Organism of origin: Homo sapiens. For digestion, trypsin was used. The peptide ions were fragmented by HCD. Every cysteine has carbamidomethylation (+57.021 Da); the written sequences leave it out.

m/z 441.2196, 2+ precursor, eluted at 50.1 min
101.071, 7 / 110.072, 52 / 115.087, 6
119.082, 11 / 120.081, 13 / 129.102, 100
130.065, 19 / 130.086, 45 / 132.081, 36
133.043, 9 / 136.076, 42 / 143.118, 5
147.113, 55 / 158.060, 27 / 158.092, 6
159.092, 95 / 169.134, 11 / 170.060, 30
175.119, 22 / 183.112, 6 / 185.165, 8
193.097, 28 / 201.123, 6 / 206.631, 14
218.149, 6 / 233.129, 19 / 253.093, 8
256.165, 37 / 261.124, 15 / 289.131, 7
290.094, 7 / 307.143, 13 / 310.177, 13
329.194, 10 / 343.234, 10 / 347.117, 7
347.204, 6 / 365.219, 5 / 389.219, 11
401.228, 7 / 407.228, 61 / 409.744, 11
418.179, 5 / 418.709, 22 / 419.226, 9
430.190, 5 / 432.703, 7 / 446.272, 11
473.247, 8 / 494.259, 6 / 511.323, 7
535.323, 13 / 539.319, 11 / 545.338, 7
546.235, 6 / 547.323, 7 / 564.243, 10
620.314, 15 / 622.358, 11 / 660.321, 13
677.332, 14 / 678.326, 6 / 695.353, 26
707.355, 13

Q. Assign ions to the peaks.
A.
- 129.102: y1-H2O
- 130.086: y1-NH3
- 133.043: C(cam) immonium
- 136.076: Y immonium
- 147.113: y1
- 159.092: W immonium
- 310.177: y2
- 347.117: b2
- 389.219: y3-H2O
- 407.228: y3
- 432.703: p-NH3^2
- 535.323: y4
- 678.326: y5-NH3
- 695.353: y5

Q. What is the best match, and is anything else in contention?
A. WCKPYK, probability 0.99

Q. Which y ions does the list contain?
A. y1, y2, y3, y4 and y5.

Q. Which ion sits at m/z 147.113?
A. The m/z 147.113 peak is y1, meaning the last residue (K), charge 1+.